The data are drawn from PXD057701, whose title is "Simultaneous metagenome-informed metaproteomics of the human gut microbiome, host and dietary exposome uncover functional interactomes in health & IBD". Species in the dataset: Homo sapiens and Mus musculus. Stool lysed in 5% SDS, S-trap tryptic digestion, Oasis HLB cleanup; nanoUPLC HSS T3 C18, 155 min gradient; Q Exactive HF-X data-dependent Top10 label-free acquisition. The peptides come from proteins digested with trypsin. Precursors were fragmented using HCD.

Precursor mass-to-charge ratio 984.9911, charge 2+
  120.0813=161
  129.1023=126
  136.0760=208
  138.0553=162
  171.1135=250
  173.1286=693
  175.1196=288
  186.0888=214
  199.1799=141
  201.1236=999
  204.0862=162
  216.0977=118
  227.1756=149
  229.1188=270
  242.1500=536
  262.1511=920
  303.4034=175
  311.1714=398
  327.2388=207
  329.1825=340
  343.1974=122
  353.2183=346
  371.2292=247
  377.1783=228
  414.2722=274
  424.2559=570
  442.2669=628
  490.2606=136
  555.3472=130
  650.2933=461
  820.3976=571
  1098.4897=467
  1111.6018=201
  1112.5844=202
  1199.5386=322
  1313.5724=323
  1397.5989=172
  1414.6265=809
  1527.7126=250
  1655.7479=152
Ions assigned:
- 175.1196: y1
- 262.1511: y2
- 377.1783: y3
- 490.2606: y4
- 650.2933: y5
- 820.3976: y7
- 1098.4897: y9
- 1199.5386: y10
- 1313.5724: y11
- 1414.6265: y12
- 1527.7126: y13
- 201.1236: b2
- 371.2292: b4
- 442.2669: b5
- 555.3472: b6
- 1397.5989: y12-17
- 353.2183: b4-18
- 424.2559: b5-18
- 173.1286: a2
- 414.2722: a5
- 171.1135: internal IG
- 199.1799: internal II-28
- 216.0977: internal TN
- 227.1756: internal II
- 229.1188: internal LD
- 242.1500: internal IGA
- 311.1714: internal ITN-18
- 329.1825: internal ITN
- 343.1974: internal GAIT
- 136.0760: imm. Y
Top hit: SIIGAITNTN(+0.98)YGIC(+57.02)LDSR (highly likely, 95%)
Elemental formula: C83H137N23O30S
Theoretical neutral mass: 1967.9622 Da
Backbone bonds with an ion: 13 of 17
Source protein: Colipase (Clps, Q9CQC2)
Protein positions: 92-109
Organism: Mus musculus
Neutral mass: 1967.968 Da
Residues the ladder does not order: S1-I2, I3-G4, N10-Y11, G12-I13